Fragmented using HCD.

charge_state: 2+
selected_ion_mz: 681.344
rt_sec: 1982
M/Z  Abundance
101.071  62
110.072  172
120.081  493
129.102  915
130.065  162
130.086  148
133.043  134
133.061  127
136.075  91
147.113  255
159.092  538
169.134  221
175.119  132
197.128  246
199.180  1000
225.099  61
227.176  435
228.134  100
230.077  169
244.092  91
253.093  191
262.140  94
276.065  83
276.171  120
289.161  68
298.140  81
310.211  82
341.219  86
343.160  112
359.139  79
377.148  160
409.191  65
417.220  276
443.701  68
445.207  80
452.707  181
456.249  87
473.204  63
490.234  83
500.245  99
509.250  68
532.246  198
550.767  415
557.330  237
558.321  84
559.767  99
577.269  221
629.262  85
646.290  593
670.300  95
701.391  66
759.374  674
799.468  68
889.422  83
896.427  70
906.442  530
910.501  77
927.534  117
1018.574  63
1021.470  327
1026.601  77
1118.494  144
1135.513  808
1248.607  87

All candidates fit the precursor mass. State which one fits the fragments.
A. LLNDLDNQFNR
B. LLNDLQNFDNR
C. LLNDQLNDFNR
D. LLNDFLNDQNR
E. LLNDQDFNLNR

Which one? D, LLNDFLNDQNR.

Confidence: 99%
Marked peaks: [(175.119, "y1"), (289.161, "y2"), (417.220, "y3"), (532.246, "y4"), (646.290, "y5"), (759.374, "y6"), (906.442, "y7"), (1021.470, "y8"), (1135.513, "y9"), (1248.607, "y10"), (227.176, "b2"), (341.219, "b3"), (456.249, "b4"), (629.262, "y5-NH3"), (889.422, "y7-NH3"), (445.207, "y7-NH3^2+"), (1118.494, "y9-NH3"), (199.180, "a2"), (228.134, "int LN"), (230.077, "int ND"), (244.092, "int DQ"), (343.160, "int LND"), (377.148, "int NDF"), (101.071, "imm. Q"), (120.081, "imm. F")]